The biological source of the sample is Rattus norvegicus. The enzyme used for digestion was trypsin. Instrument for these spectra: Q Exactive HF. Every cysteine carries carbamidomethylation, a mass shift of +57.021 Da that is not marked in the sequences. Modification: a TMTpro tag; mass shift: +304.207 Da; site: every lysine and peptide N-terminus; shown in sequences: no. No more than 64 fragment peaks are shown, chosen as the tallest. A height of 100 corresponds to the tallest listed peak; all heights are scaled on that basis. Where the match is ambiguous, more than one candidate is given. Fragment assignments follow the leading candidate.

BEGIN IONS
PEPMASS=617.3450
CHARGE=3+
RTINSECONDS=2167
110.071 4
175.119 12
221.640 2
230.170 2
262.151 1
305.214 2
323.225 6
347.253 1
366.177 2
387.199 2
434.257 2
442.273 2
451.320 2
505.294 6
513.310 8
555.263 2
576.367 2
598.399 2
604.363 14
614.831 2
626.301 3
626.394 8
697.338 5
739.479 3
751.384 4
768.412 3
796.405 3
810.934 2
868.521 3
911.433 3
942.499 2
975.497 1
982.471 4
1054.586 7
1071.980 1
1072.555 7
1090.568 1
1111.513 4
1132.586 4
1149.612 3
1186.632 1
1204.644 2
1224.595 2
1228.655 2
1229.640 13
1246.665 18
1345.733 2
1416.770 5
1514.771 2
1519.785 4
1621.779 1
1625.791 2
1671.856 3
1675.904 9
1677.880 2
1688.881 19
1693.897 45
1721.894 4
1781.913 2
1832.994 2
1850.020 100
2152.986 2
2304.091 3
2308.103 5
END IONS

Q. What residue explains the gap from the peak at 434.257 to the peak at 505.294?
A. The peaks are 71.037 apart, matching alanine (A) with residue mass 71.037.

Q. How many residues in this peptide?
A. Number of residues: 14.

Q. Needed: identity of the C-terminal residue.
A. Arginine, R.

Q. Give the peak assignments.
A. 1850.02 parent; 1246.67 y11; 604.36 b3; 1229.64 y11-NH3; 175.12 y1; 1675.90 b13; 505.29 b2; 1416.77 y13; 751.38 y6-NH3; 1132.59 y10-NH3; 1149.61 y10; 768.41 y6; 1228.66 y11-H2O; 614.83 y11-H2O^2; 434.26 b1; 366.18 int PPGN; 305.21 whole tag; 387.20 y3; 1345.73 y12; 576.37 a3

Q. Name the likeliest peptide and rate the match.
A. EAVPPGNLPQRPDR
How sure: very high

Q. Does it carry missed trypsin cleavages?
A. None present.

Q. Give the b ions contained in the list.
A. b1, b2, b3 and b13.

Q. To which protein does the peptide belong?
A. Leucine-rich repeat-containing protein 7 (Lrrc7, P70587), residues 744 to 757; the same sequence is also encoded elsewhere (other genes: 7).

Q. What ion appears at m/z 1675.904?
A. The annotation at m/z 1675.904 is b13, which stands for the first 13 residues (EAVPPGNLPQRPD), charge 1+.